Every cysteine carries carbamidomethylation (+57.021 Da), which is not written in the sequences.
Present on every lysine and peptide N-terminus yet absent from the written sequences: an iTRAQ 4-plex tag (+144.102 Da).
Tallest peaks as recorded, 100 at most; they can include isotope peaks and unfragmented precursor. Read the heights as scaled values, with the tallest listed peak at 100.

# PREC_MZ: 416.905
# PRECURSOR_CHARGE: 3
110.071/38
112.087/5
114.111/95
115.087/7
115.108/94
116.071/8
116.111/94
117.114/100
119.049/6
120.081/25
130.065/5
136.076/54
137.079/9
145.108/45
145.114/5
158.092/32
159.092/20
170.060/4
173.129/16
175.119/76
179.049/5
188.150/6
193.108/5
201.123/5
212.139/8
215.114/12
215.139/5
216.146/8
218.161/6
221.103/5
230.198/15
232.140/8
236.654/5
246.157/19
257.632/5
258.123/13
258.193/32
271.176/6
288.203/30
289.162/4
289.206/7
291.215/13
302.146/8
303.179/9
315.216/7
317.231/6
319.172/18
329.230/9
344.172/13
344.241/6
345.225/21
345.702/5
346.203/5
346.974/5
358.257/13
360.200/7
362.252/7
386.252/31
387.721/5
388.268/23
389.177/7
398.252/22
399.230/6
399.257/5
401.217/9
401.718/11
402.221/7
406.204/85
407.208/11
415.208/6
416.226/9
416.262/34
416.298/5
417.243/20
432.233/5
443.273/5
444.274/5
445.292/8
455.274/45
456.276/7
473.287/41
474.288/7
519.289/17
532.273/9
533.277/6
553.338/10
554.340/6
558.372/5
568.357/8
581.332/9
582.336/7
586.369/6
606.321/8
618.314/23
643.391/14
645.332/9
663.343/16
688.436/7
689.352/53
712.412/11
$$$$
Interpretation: LGASLGSLSSGR
Probability: 0.99
Formula: C49[13C]3H93N16[15N]O18 | Calculated monoisotopic mass: 1247.6955 Da | Share of listed intensity explained: 58% | Protein match: Peroxisomal acyl-coenzyme A oxidase 3 (Acox3, Q9EPL9) | Position in protein: 297-308 | Order not fixed by the main ion series: none
Labelled peaks: 175.119 (y1) | 232.140 (y2) | 319.172 (y3) | 406.204 (y4) | 519.289 (y5) | 606.321 (y6) | 663.343 (y7) | 432.233 (y9²⁺) | 258.193 (b1) | 315.216 (b2) | 386.252 (b3) | 473.287 (b4) | 586.369 (b5) | 643.391 (b6) | 158.092 (y1-NH3) | 215.114 (y2-NH3) | 302.146 (y3-NH3) | 389.177 (y4-NH3) | 645.332 (y7-H2O) | 455.274 (b4-H2O) | 568.357 (b5-H2O) | 712.412 (b7-H2O) | 230.198 (a1) | 358.257 (a3) | 445.292 (a4) | 558.372 (a5) | 173.129 (internal SL-CO) | 201.123 (internal SL) | 112.087 (imm R-NH3) | 145.108 (cleaved tag) | 114.111 (reporter ion) | 115.108 (reporter ion) | 116.111 (reporter ion) | 117.114 (reporter ion) | 407.208 (y4+i) | 456.276 (b4-H2O+i) | 474.288 (b4+i)

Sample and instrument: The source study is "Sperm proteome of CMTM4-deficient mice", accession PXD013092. Taxonomy: Mus musculus. The peptides come from proteins digested with trypsin. Instrument = Q Exactive.